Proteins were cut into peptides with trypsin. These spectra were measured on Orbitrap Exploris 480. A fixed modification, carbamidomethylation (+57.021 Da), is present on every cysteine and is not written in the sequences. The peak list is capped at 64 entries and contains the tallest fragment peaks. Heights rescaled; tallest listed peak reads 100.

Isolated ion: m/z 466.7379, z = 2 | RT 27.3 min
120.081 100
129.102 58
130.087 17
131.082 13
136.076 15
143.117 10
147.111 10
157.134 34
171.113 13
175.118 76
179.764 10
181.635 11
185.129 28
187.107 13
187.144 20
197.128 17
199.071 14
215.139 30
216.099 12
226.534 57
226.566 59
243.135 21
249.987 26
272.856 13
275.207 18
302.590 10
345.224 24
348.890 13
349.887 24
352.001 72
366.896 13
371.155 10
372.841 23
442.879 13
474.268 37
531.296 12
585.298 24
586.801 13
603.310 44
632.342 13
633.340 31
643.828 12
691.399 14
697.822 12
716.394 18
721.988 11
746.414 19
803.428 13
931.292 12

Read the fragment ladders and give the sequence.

The precursor m/z of 466.7379 at charge 2+ translates to a neutral mass of 931.461 Da.

y series, read from the C-terminus, starting from water plus a proton (19.018):
y1 175.118: +156.100 = R
y3 345.224: +170.106 = possibly A + V, or G + L/I (order not shown)
y4 474.268: +129.044 = E
y5 603.310: +129.042 = E
y6 716.394: +113.084 = L/I
y7 803.428: +87.034 = S
Subtract the last y ion from the whole peptide (MH+): 129.04 = E

Putting the steps together: ESLEE<gap 170.106>R. This is not a full sequence. Mass does not tell L from I, so L stands for either.

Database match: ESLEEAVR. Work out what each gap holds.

170.106: AV, 170.106 by calculation
Calculated mass 931.461 Da; observed 931.461 Da.

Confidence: highly likely, 95%
Peak annotations:
175.118  y1
199.071  b2-H2O
345.224  y3
474.268  y4
585.298  y5-H2O
603.310  y5
716.394  y6
803.428  y7